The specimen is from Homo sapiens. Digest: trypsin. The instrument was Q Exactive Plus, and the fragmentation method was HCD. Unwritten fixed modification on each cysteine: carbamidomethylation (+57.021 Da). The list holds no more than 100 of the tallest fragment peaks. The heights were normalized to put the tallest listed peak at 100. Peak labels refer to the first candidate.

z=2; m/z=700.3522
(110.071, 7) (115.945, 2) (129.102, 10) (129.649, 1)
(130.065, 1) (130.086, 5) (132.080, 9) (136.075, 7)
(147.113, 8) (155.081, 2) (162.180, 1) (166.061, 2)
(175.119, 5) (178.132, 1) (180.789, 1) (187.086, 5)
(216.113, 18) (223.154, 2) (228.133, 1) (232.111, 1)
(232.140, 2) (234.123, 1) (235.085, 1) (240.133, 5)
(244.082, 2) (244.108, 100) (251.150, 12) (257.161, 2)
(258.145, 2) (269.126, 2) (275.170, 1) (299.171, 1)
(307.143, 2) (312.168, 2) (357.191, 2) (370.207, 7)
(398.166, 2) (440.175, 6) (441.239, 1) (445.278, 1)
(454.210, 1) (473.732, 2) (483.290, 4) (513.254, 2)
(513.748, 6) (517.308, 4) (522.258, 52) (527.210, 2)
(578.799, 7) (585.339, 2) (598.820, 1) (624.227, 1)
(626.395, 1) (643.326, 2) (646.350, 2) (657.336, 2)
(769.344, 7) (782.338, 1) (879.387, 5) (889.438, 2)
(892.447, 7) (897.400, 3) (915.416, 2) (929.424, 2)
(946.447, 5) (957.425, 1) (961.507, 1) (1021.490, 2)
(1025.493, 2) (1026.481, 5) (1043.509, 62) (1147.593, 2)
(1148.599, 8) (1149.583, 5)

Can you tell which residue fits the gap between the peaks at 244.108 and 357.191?
Observed 113.083, residue mass 113.084, matched to leucine or isoleucine (L/I).

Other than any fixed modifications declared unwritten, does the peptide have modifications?
No modification to report.

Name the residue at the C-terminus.
K, that is, lysine.

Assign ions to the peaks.
m/z 147.113: y1 +K
m/z 275.170: y2 +Q
m/z 517.308: y4 +NK
m/z 646.350: y5 +E
m/z 889.438: y7 +NE
m/z 473.732: y8++ +G
m/z 1043.509: y9 +P
m/z 522.258: y9++
m/z 578.799: y10++ +I
m/z 244.108: b2 +GW
m/z 357.191: b3 +I
m/z 129.102: y1-H2O
m/z 130.086: y1-NH3
m/z 257.161: y2-H2O
m/z 258.145: y2-NH3
m/z 929.424: y8-NH3
m/z 1025.493: y9-H2O
m/z 1026.481: y9-NH3
m/z 513.254: y9-H2O++
m/z 513.748: y9-NH3++
m/z 216.113: a2
m/z 155.081: int PG
m/z 269.126: int PGN
m/z 398.166: int PGNE
m/z 527.210: int PGNEE

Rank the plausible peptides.
- GWIPGNEENKQK (very high, 99%)

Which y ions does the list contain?
y1, y2, y4, y5, y7, y8, y9 and y10.

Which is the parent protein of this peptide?
Myoferlin (MYOF, Q9NZM1), residues 1819 to 1830.